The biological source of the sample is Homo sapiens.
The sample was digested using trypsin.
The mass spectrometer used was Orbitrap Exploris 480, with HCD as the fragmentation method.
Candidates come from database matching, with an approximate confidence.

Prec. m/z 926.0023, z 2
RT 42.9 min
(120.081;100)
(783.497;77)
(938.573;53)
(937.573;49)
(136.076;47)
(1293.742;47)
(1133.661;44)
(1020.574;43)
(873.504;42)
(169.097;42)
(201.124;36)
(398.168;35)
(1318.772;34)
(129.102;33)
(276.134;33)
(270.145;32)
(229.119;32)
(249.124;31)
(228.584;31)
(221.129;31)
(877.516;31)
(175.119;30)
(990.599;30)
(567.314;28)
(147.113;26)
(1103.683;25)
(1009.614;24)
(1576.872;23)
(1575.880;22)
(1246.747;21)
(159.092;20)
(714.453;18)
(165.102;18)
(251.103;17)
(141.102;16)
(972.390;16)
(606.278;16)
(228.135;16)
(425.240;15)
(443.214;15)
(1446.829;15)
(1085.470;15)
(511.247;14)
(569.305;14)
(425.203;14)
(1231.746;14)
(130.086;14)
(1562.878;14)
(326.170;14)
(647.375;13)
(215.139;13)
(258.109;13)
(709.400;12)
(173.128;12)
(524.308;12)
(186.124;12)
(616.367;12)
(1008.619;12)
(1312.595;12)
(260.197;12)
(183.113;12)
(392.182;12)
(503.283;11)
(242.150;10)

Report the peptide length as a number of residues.
Residue count: 15.

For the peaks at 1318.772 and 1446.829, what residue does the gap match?
The difference is 128.057, which corresponds to glutamine (Q), residue mass 128.059.

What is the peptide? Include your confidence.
{"FQEQSQLLYLLDVVR": "very strong"}

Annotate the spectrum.
120.081 = immonium F; 136.076 = immonium Y; 175.119 = y1; 276.134 = b2; 714.453 = y6; 877.516 = y7; 990.599 = y8; 1103.683 = y9; 1231.746 = y10; 1318.772 = y11; 1446.829 = y12; 1575.880 = y13; 1576.872 = y13 iso1